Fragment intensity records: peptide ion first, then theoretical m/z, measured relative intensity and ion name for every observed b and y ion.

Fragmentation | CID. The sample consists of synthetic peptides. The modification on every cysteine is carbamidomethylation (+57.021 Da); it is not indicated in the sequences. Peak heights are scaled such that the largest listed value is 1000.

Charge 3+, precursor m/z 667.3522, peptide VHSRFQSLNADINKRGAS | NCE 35
234.108 | 8 "y3"
237.135 | 111 "b2"
314.172 | 4 "b5++"
316.677 | 46 "y6++"
324.167 | 9 "b3"
373.219 | 165 "y7++"
378.201 | 46 "b6++"
390.210 | 65 "y4"
421.717 | 109 "b7++"
430.733 | 69 "y8++"
466.251 | 93 "y9++"
478.259 | 144 "b8++"
480.268 | 29 "b4"
518.305 | 97 "y5"
523.273 | 117 "y10++"
535.281 | 234 "b9++"
570.799 | 203 "b10++"
579.815 | 90 "y11++"
623.331 | 941 "y12++"
627.336 | 69 "b5"
632.347 | 1000 "y6"
684.855 | 64 "b12++"
687.360 | 17 "y13++"
741.876 | 180 "b13++"
745.432 | 253 "y7"
755.395 | 121 "b6"
760.894 | 45 "y14++"
805.924 | 47 "b14++"
838.945 | 47 "y15++"
842.427 | 78 "b7"
860.458 | 294 "y8"
882.461 | 783 "y16++"
912.485 | 13 "b16++"
931.496 | 189 "y9"
948.003 | 642 "b17++"
950.990 | 46 "y17++"
955.511 | 110 "b8"
1045.538 | 154 "y10"
1069.554 | 58 "b9"
1140.591 | 41 "b10"
1158.623 | 19 "y11"
1245.655 | 17 "y12"
1255.618 | 78 "b11"
1368.702 | 6 "b12"
1482.745 | 1 "b13"

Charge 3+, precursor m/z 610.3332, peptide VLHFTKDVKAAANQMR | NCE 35
175.119 | 11 "y1"
213.160 | 6 "b2"
249.147 | 1 "b4++"
274.634 | 1 "y4++"
306.159 | 17 "y2"
310.153 | 1 "y5++"
350.219 | 97 "b3"
363.719 | 1 "b6++"
381.190 | 7 "y7++"
421.232 | 4 "b7++"
434.218 | 16 "y3"
445.237 | 98 "y8++"
494.771 | 1000 "y9++"
497.287 | 43 "b4"
534.814 | 119 "b9++"
548.261 | 68 "y4"
552.285 | 77 "y10++"
570.332 | 114 "b10++"
598.335 | 43 "b5"
616.332 | 18 "y11++"
619.298 | 108 "y5"
641.369 | 29 "b12++"
666.856 | 72 "y12++"
690.335 | 223 "y6"
698.391 | 14 "b13++"
726.430 | 29 "b6"
740.390 | 238 "y13++"
761.372 | 413 "y7"
762.420 | 193 "b14++"
808.920 | 327 "y14++"
827.940 | 28 "b15++"
841.457 | 329 "b7"
865.462 | 12 "y15++"
889.467 | 27 "y8"
940.525 | 62 "b8"
988.536 | 13 "y9"
1068.620 | 4 "b9"
1103.563 | 10 "y10"
1139.657 | 1 "b10"
1231.658 | 2 "y11"
1281.731 | 1 "b12"
1332.705 | 3 "y12"

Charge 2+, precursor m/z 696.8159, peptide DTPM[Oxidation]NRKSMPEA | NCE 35
217.082 | 43 "b2"
219.098 | 28 "y2"
314.135 | 5 "b3"
316.150 | 136 "y3"
366.161 | 2 "b6++"
430.208 | 6 "b7++"
447.191 | 33 "y4"
461.170 | 4 "b4"
466.735 | 1 "y8++"
534.223 | 24 "y5"
540.252 | 12 "y9++"
575.213 | 24 "b5"
587.771 | 105 "b10++"
588.779 | 244 "y10++"
639.302 | 711 "y11++"
652.292 | 1000 "b11++"
662.318 | 32 "y6"
731.314 | 7 "b6"
818.419 | 10 "y7"
859.409 | 38 "b7"
932.462 | 14 "y8"
946.441 | 23 "b8"
1077.482 | 167 "b9"
1079.497 | 8 "y9"
1174.534 | 262 "b10"
1176.550 | 25 "y10"
1303.577 | 1 "b11"

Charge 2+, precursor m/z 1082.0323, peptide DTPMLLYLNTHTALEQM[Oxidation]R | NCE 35
314.135 | 8 "b3"
322.154 | 8 "y2"
445.175 | 59 "b4"
450.213 | 136 "y3"
551.769 | 1 "y9++"
558.259 | 146 "b5"
579.255 | 215 "y4"
608.791 | 19 "y10++"
665.333 | 23 "y11++"
671.343 | 184 "b6"
692.340 | 205 "y5"
746.864 | 109 "y12++"
763.377 | 249 "y6"
792.908 | 7 "b14++"
803.406 | 149 "y13++"
834.407 | 237 "b7"
857.429 | 7 "b15++"
859.948 | 153 "y14++"
864.424 | 443 "y7"
921.459 | 11 "b16++"
947.491 | 351 "b8"
973.995 | 1000 "y16++"
994.976 | 20 "b17++"
1001.483 | 416 "y8"
1024.519 | 911 "y17++"
1061.534 | 101 "b9"
1102.531 | 288 "y9"
1162.581 | 115 "b10"
1216.574 | 805 "y10"
1299.640 | 174 "b11"
1329.658 | 695 "y11"
1400.688 | 259 "b12"
1471.725 | 179 "b13"
1492.721 | 689 "y12"
1584.809 | 221 "b14"
1605.805 | 293 "y13"
1713.852 | 224 "b15"
1718.889 | 47 "y14"
1841.910 | 55 "b16"
1849.930 | 11 "y15"
1946.983 | 5 "y16"
1988.946 | 47 "b17"

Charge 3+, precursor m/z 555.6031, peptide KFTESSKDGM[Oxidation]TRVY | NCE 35
182.081 | 14 "y1"
189.113 | 2 "b3++"
219.129 | 7 "y3++"
276.171 | 42 "b2"
281.150 | 7 "y2"
297.150 | 3 "b5++"
343.171 | 8 "y5++"
371.681 | 13 "y6++"
377.218 | 11 "b3"
404.714 | 9 "b7++"
429.195 | 32 "y7++"
437.251 | 23 "y3"
462.227 | 386 "b8++"
490.738 | 38 "b9++"
493.242 | 26 "y8++"
506.261 | 75 "b4"
538.298 | 214 "y4"
564.255 | 4 "b10++"
580.274 | 119 "y10++"
593.293 | 10 "b5"
644.796 | 52 "y11++"
680.325 | 52 "b6"
685.334 | 22 "y5"
692.830 | 6 "b12++"
695.319 | 459 "y12++"
742.355 | 310 "y6"
742.364 | 310 "b13++"
768.854 | 1000 "y13++"
808.420 | 74 "b7"
857.382 | 132 "y7"
923.447 | 13 "b8"
980.468 | 5 "b9"
985.477 | 6 "y8"
1072.509 | 4 "y9"
1127.504 | 1 "b10"
1159.541 | 4 "y10"
1288.584 | 1 "y11"

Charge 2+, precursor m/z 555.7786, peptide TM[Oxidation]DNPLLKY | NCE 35
182.081 | 172 "y1"
249.090 | 153 "b2"
310.176 | 772 "y2"
317.202 | 4 "y5++"
364.117 | 70 "b3"
374.224 | 136 "y6++"
423.260 | 300 "y3"
465.242 | 219 "b8++"
478.160 | 171 "b4"
505.255 | 129 "y8++"
536.344 | 47 "y4"
575.213 | 24 "b5"
633.397 | 283 "y5"
688.297 | 285 "b6"
747.440 | 168 "y6"
801.381 | 1000 "b7"
862.467 | 681 "y7"
929.476 | 141 "b8"
1009.502 | 25 "y8"

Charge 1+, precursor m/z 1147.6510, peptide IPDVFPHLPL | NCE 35
326.171 | 1 "b3"
342.239 | 3 "y3"
425.239 | 2 "b4"
479.298 | 5 "y4"
572.308 | 12 "b5"
576.350 | 89 "y5"
669.361 | 2 "b6"
723.419 | 20 "y6"
806.420 | 156 "b7"
822.487 | 30 "y7"
919.504 | 1000 "b8"
937.514 | 34 "y8"
1016.556 | 37 "b9"
1034.567 | 15 "y9"

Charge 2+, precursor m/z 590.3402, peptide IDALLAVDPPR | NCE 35
175.119 | 10 "y1"
229.118 | 31 "b2"
272.172 | 41 "y2"
292.164 | 1 "y5++"
300.155 | 108 "b3"
369.224 | 1000 "y3"
384.224 | 6 "y7++"
413.239 | 211 "b4"
440.766 | 9 "y8++"
476.285 | 36 "y9++"
484.251 | 529 "y4"
526.324 | 301 "b5"
583.320 | 104 "y5"
597.361 | 124 "b6"
654.357 | 602 "y6"
696.429 | 372 "b7"
767.441 | 332 "y7"
811.456 | 587 "b8"
880.525 | 45 "y8"
908.509 | 26 "b9"
951.562 | 47 "y9"
1005.562 | 9 "b10"
1066.589 | 10 "y10"

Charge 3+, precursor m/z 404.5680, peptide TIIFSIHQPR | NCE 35
175.119 | 26 "y1"
200.619 | 4 "y3++"
215.139 | 1000 "b2"
269.148 | 26 "y4++"
272.172 | 44 "y2"
328.223 | 88 "b3"
369.206 | 178 "y6++"
400.230 | 2 "y3"
442.741 | 519 "y7++"
470.766 | 4 "b8++"
475.292 | 10 "b4"
519.293 | 6 "b9++"
537.289 | 51 "y4"
562.324 | 17 "b5"
650.373 | 8 "y5"
675.408 | 1 "b6"
737.405 | 56 "y6"
884.474 | 2 "y7"

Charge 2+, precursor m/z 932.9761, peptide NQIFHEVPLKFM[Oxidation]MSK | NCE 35
356.193 | 120 "b3"
365.185 | 20 "y3"
483.246 | 20 "b8++"
499.264 | 23 "y8++"
503.261 | 49 "b4"
512.221 | 87 "y4"
613.320 | 23 "y10++"
640.320 | 162 "b5"
659.289 | 145 "y5"
677.369 | 14 "b11++"
681.849 | 66 "y11++"
755.383 | 238 "y12++"
769.363 | 438 "b6"
787.384 | 223 "y6"
811.925 | 273 "y13++"
816.407 | 79 "b13++"
868.431 | 1000 "b7"
875.955 | 140 "y14++"
965.484 | 7 "b8"
997.521 | 531 "y8"
1078.568 | 115 "b9"
1096.589 | 279 "y9"
1206.663 | 128 "b10"
1225.632 | 132 "y10"
1353.731 | 19 "b11"
1362.691 | 227 "y11"
1500.767 | 43 "b12"
1509.759 | 110 "y12"
1622.843 | 31 "y13"
1718.839 | 10 "b14"